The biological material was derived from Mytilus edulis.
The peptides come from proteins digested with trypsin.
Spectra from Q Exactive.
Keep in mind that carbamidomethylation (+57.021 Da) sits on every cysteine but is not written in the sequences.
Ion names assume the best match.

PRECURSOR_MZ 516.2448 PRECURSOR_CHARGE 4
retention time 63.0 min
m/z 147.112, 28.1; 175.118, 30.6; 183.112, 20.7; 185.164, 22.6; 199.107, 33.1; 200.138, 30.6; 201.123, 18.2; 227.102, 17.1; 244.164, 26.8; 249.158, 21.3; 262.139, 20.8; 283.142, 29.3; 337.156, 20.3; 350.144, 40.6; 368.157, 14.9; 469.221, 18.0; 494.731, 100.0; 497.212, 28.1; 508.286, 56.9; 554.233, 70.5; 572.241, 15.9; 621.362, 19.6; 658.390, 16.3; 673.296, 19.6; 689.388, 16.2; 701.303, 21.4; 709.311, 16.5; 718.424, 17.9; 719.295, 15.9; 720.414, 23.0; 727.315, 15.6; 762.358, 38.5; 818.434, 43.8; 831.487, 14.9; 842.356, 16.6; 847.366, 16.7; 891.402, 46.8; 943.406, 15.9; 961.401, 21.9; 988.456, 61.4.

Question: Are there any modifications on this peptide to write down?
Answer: Negative.

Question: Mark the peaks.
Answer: 147.11 = y1 +K | 262.14 = y2 +D | 762.36 = y6 | 891.40 = y7 +E | 988.46 = y8 +P | 494.73 = y8(2+) | 368.16 = b3 +ETH | 572.24 = b5 +FG | 847.37 = b7 +FQ | 961.40 = b8 +N | 350.14 = b3-H2O | 497.21 = b4-H2O | 554.23 = b5-H2O | 701.30 = b6-H2O | 943.41 = b8-H2O | 199.11 = int PE-CO | 227.10 = int PE

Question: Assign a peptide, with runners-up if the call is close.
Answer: ETHFGFQNIPENEKEDK, 0.99